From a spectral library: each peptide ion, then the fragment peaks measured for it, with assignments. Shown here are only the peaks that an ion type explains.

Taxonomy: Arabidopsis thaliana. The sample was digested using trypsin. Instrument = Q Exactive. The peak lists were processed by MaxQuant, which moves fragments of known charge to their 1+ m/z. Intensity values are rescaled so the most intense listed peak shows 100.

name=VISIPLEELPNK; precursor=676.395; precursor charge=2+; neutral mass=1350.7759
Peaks
MZ:129.102 RelativeIntensity:5 ann:y1-H2O
MZ:130.086 RelativeIntensity:1 ann:y1-NH3
MZ:147.112 RelativeIntensity:2 ann:y1
MZ:173.128 RelativeIntensity:4 ann:int. IS-CO
MZ:183.148 RelativeIntensity:3 ann:int. IP-CO
MZ:185.164 RelativeIntensity:32 ann:a2
MZ:201.122 RelativeIntensity:4 ann:int. IS
MZ:211.143 RelativeIntensity:3 ann:int. IP
MZ:213.158 RelativeIntensity:22 ann:b2
MZ:261.154 RelativeIntensity:1 ann:y2
MZ:282.179 RelativeIntensity:46 ann:b3-H2O
MZ:300.190 RelativeIntensity:22 ann:b3
MZ:358.206 RelativeIntensity:25 ann:y3
MZ:395.263 RelativeIntensity:6 ann:b4-H2O
MZ:469.226 RelativeIntensity:12 ann:int. PLEE
MZ:471.290 RelativeIntensity:9 ann:y4
MZ:582.310 RelativeIntensity:13 ann:int. PLEEL
MZ:600.332 RelativeIntensity:3 ann:y5
MZ:729.373 RelativeIntensity:4 ann:y6
MZ:842.455 RelativeIntensity:4 ann:y7
MZ:939.509 RelativeIntensity:100 ann:y8
MZ:1052.591 RelativeIntensity:3 ann:y9
MZ:1139.623 RelativeIntensity:31 ann:y10
Confidence: 0.99